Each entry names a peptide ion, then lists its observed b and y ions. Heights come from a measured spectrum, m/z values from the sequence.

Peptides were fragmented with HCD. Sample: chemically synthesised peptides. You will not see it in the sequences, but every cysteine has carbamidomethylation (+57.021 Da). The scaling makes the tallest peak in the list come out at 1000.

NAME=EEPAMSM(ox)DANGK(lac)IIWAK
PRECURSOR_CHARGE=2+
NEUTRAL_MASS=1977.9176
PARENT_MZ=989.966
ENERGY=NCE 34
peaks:
147.113 <500>(y1) 218.150 <607>(y2) 259.092 <338>(b2) 356.145 <207>(b3) 404.229 <1000>(y3) 427.182 <86>(b4) 517.313 <524>(y4) 630.397 <226>(y5)
860.923 <482>(y15^2) 887.535 <297>(y7) 1001.578 <206>(y8) 1072.615 <169>(y9) 1187.642 <237>(y10) 1334.677 <118>(y11) 1421.709 <331>(y12) 1552.750 <120>(y13)
1623.787 <102>(y14)
//

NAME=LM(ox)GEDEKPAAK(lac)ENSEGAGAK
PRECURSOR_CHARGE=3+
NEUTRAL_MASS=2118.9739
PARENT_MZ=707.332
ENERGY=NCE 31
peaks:
147.113 <754>(y1) 218.150 <785>(y2) 261.127 <660>(b2) 275.171 <672>(y3) 346.208 <30>(y4) 403.230 <250>(y5) 447.191 <77>(b4) 529.745 <94>(b10^2)
532.273 <628>(y6) 562.218 <214>(b5) 567.275 <70>(y11^2) 619.305 <102>(y7) 651.320 <464>(y13^2) 691.260 <327>(b6) 733.348 <327>(y8) 819.355 <88>(b7)
837.402 <403>(y16^2) 862.390 <880>(y9) 901.924 <160>(y17^2) 923.412 <294>(b17^2) 930.435 <795>(y18^2) 1062.506 <597>(y10) 1133.543 <107>(y11) 1301.633 <1000>(y13)
//

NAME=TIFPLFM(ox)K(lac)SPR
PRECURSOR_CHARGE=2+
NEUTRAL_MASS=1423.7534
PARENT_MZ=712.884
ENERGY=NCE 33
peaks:
175.119 <68>(y1) 215.139 <808>(b2) 272.172 <119>(y2) 359.204 <95>(y3) 362.207 <46>(b3) 427.215 <83>(y6^2) 459.260 <26>(b4) 483.758 <44>(y7^2)
532.284 <1000>(y8^2) 559.320 <127>(y4) 605.818 <348>(y9^2) 706.355 <196>(y5) 853.424 <575>(y6) 966.508 <320>(y7) 1063.560 <906>(y8) 1210.629 <254>(y9)
//